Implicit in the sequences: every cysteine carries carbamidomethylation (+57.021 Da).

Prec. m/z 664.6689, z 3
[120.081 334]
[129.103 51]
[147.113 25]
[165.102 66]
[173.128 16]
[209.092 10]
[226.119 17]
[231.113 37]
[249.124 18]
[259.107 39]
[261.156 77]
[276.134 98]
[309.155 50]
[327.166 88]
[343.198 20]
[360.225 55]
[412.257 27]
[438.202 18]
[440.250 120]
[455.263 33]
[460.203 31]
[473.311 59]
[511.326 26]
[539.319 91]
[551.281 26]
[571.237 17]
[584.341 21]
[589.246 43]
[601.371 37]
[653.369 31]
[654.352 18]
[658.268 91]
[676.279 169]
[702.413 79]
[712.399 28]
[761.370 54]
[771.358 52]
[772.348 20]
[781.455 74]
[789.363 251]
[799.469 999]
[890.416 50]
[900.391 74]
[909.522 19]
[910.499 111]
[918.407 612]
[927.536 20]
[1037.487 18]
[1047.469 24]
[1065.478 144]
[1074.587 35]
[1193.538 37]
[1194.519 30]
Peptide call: KTDDESIEFQPTQLVNK, 99%
Mods: none
Formula: C86H138N22O32
Bond coverage: 13 of 16
Observed mass: 1990.985 Da
Stretches of unproven order: K1-D4
Assigned peaks:
799.469  y7
918.407  b8
120.081  imm. F
789.363  b7
676.279  b6
1065.478  b9
440.250  internal-PTQL
910.499  y8-NH3
276.134  internal-FQ
658.268  b6-H2O
539.319  internal-PTQLV
327.166  b3-H2O
702.413  y6
261.156  y2
900.391  b8-H2O
781.455  y7-H2O
473.311  y4
360.225  y3
761.370  a7
771.358  b7-H2O
129.103  y1-H2O
890.416  a8
589.246  b5
601.371  y5
1193.538  b10
1074.587  y9
455.263  y8-H2O²⁺
460.203  b4
147.113  y1
1047.469  b9-H2O
584.341  y5-NH3
772.348  b7-NH3
927.536  y8
343.198  y3-NH3
909.522  y8-H2O
1037.487  a9
571.237  b5-H2O
226.119  internal-QP

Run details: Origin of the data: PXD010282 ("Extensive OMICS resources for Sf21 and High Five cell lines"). The study covers Spodoptera frugiperda and Trichoplusia ni. Proteolysis: trypsin. The peak lists were processed by MaxQuant, which moves fragments of known charge to their 1+ m/z.